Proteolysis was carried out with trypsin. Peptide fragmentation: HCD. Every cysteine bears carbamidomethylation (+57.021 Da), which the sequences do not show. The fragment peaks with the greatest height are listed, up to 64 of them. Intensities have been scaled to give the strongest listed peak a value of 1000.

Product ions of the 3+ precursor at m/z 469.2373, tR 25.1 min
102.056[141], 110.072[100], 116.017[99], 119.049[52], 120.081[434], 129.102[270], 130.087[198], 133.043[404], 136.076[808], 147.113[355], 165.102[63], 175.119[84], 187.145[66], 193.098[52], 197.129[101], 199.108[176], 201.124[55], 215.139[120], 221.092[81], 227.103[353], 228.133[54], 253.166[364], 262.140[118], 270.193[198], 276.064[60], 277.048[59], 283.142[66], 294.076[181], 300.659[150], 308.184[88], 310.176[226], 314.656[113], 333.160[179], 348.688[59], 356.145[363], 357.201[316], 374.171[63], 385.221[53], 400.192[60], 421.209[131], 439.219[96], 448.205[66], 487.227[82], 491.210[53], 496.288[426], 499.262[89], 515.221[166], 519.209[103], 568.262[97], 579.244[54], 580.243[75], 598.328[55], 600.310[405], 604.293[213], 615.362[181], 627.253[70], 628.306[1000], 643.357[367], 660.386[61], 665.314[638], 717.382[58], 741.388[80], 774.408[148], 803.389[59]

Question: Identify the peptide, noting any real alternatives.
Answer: IDRNEIPEEYK
Assignment confidence: confident
Competing matches: none

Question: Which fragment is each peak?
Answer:
ion	m/z
y1	147.113
y2	310.176
y3	439.219
y4	568.262
y5	665.314
y5++	333.160
b3	385.221
b4	499.262
b5	628.306
b5++	314.656
b6	741.388
y1-H2O	129.102
y1-NH3	130.087
y3-H2O	421.209
a2	201.124
a5	600.310
int PEE	356.145
int RNE	400.192
int DRNE	515.221
int PEEY	519.209
E immonium	102.056
Y immonium	136.076

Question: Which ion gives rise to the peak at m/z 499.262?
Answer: You are looking at b4 at m/z 499.262, which corresponds to the first 4 residues (IDRN), charge 1+.

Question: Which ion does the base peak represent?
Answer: It is b5 at m/z 628.306: the first 5 residues (IDRNE), charge 1+.

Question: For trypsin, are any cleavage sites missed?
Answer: Cleavage did not occur after R3; the total is 1.

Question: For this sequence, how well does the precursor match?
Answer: The calculated m/z comes out at 469.2368, for an error of +1.1 ppm.